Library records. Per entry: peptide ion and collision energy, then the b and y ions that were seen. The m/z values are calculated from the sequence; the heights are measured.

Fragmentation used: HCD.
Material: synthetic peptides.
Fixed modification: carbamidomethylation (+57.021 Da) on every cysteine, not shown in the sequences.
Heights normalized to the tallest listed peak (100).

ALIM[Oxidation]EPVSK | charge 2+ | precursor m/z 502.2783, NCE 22
147.11; 3 [y1]
185.13; 33 [b2]
234.14; 7 [y2]
298.21; 11 [b3]
410.22; 100 [y7^2+]
430.27; 9 [y4]
445.25; 6 [b4]
466.76; 17 [y8^2+]
559.31; 12 [y5]
574.29; 4 [b5]
706.34; 44 [y6]
770.41; 4 [b7]
819.43; 48 [y7]
857.44; 2 [b8]

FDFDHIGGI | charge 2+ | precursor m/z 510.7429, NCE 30
132.10; 33 [y1]
189.12; 24 [y2]
246.14; 9 [y3]
263.10; 69 [b2]
359.23; 10 [y4]
379.70; 6 [y7^2+]
496.29; 28 [y5]
611.31; 24 [y6]
662.26; 16 [b5]
758.38; 100 [y7]
775.34; 12 [b6]
832.36; 8 [b7]
873.41; 90 [y8]
889.38; 19 [b8]

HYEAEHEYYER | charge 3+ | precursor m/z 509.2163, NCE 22
175.12; 18 [y1]
301.13; 21 [b2]
384.16; 79 [b6^2+]
430.17; 3 [b3]
448.68; 100 [b7^2+]
467.22; 15 [y3]
530.21; 21 [b8^2+]
548.74; 12 [y8^2+]
611.74; 6 [b9^2+]
613.26; 39 [y9^2+]
630.29; 58 [y4]
676.26; 15 [b10^2+]
694.79; 76 [y10^2+]
759.33; 36 [y5]
767.31; 3 [b6]

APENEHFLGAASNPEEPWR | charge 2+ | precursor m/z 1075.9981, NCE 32
169.10; 2 [b2]
175.12; 15 [y1]
298.14; 4 [b3]
412.18; 7 [b4]
458.25; 66 [y3]
541.23; 22 [b5]
587.29; 25 [y4]
678.28; 49 [b6]
716.34; 2 [y5]
805.89; 24 [y14^2+]
813.39; 61 [y6]
825.35; 58 [b7]
927.43; 43 [y7]
938.44; 50 [b8]
991.95; 12 [y17^2+]
995.46; 14 [b9]
1014.46; 37 [y8]
1040.48; 24 [y18^2+]
1066.50; 23 [b10]
1085.50; 42 [y9]
1137.53; 15 [b11]
1156.54; 26 [y10]
1213.56; 100 [y11]
1224.56; 6 [b12]
1326.64; 75 [y12]
1338.61; 17 [b13]
1473.71; 43 [y13]
1564.70; 2 [b15]
1610.77; 12 [y14]
1693.75; 5 [b16]

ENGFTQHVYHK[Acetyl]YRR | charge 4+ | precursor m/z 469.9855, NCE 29
175.12; 11 [y1]
332.70; 4 [y4^2+]
400.88; 38 [y8^3+]
401.23; 34 [y5^2+]
443.57; 2 [y9^3+]
477.25; 81 [y10^3+]
482.76; 43 [y6^2+]
494.28; 1 [y3]
526.28; 16 [y11^3+]
532.29; 54 [y7^2+]
545.28; 42 [y12^3+]
583.30; 1 [y13^3+]
600.82; 100 [y8^2+]
664.85; 22 [y9^2+]
715.38; 37 [y10^2+]
788.91; 1 [y11^2+]
817.42; 1 [y12^2+]

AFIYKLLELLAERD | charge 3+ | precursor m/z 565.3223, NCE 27
134.04; 1 [y1]
219.11; 41 [b2]
245.62; 2 [y4^2+]
290.15; 6 [y2]
302.16; 12 [y5^2+]
332.20; 10 [b3]
358.70; 4 [y6^2+]
419.19; 25 [y3]
423.22; 1 [y7^2+]
489.79; 3 [b8^2+]
490.23; 100 [y4]
495.26; 3 [b4]
546.33; 3 [b9^2+]
600.35; 18 [y10^2+]
603.31; 53 [y5]
623.36; 1 [b5]
681.89; 32 [y11^2+]
716.39; 18 [y6]
736.44; 6 [b6]
738.43; 44 [y12^2+]
811.96; 4 [y13^2+]
845.44; 12 [y7]
849.52; 4 [b7]
958.52; 9 [y8]
978.57; 19 [b8]
1071.60; 10 [y9]
1091.65; 13 [b9]
1199.70; 2 [y10]